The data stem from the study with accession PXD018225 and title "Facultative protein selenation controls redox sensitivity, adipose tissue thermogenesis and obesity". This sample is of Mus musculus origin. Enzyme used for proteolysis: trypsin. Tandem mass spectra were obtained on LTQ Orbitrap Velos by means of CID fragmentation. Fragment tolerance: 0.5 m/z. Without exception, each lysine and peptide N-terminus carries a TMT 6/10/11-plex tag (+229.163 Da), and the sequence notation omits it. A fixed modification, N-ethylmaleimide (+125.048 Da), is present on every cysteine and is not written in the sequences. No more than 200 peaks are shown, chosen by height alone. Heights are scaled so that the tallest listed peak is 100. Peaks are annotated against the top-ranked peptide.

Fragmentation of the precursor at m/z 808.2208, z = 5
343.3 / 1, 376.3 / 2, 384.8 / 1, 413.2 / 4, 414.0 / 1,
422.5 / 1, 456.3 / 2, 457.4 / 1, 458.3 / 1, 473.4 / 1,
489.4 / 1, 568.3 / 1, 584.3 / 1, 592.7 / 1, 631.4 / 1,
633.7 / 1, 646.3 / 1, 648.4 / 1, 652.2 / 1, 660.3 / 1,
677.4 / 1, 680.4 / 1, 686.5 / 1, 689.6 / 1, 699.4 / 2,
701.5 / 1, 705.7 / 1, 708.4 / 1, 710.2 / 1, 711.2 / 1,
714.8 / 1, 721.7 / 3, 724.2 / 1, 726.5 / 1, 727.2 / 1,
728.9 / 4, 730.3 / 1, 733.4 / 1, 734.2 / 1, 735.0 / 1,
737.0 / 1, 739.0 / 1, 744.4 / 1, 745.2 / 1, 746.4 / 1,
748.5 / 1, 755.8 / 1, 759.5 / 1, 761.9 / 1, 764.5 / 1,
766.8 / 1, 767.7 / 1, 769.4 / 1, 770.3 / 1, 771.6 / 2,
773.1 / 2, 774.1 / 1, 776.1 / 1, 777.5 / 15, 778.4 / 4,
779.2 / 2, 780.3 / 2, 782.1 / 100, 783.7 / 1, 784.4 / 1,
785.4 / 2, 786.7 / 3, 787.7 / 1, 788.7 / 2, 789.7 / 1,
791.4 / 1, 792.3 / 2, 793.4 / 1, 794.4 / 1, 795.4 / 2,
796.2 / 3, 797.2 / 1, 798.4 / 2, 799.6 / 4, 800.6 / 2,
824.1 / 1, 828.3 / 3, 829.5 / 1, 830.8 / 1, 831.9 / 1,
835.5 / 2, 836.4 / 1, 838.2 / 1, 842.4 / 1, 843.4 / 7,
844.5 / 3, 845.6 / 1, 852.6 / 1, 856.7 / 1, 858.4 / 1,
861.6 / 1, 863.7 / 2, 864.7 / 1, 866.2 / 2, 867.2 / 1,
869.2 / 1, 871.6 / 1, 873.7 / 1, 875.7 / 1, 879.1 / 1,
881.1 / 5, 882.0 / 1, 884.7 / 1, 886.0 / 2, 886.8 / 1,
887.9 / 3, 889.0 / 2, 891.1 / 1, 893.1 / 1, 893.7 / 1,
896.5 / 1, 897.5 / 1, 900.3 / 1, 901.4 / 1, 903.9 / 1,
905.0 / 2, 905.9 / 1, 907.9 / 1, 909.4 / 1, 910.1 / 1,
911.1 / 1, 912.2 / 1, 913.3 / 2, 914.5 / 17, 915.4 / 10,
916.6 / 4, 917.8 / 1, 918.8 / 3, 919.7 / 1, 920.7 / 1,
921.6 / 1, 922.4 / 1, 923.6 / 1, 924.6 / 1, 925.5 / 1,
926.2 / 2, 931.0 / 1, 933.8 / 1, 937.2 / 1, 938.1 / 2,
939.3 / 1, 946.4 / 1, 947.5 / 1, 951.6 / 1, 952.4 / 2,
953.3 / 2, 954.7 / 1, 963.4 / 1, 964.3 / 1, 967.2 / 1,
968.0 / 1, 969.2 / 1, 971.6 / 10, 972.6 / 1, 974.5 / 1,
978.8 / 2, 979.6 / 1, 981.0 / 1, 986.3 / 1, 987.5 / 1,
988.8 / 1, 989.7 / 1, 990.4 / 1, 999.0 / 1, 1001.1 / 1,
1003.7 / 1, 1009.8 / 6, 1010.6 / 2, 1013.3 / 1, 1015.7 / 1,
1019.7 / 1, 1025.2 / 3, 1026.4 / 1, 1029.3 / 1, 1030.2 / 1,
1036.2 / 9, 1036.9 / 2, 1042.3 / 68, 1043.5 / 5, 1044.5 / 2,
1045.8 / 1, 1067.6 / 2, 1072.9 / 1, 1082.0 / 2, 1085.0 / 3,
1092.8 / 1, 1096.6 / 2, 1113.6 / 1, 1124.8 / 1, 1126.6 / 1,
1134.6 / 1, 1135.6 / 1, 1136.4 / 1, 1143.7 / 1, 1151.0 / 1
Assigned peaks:
- 971.6: y(23)+++
- 1042.3: y(25)+++ +PD
- 843.4: b(6)
- 914.5: b(7) +A
- 1036.2: y(25)-H2O+++ or y(25)-NH3+++
- 844.5: b(6) iso1
- 915.4: b(7) iso1
Rank 1: LLQDSGAPDGTLNIIHGQHDAVNFICDHPDIK (confidence 98%)
Monoisotopic mass: 4036.0518 Da | Mass error: +3.9 ppm | Bonds covered: 3 of 31 | Neutral mass: 4036.068 Da